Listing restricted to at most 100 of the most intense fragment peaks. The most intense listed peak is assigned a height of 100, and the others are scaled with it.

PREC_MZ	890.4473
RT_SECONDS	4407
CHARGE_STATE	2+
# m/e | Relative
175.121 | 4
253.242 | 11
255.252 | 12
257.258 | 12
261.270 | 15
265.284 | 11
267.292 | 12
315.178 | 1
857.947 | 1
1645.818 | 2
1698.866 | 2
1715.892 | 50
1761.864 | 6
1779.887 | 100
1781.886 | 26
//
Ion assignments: prec = 1779.89; y1 = 175.12
Best match: [TMTpro]-ESPQGEDM[Oxidation]LNAIR
Posterior probability: 60%
Also possible: none
Measured neutral mass: 1778.880 Da

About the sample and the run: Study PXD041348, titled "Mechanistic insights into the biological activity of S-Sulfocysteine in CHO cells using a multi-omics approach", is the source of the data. Species sampled: Cricetulus griseus. Digestion of the proteins employed trypsin. Tandem mass spectra were obtained on timsTOF Pro.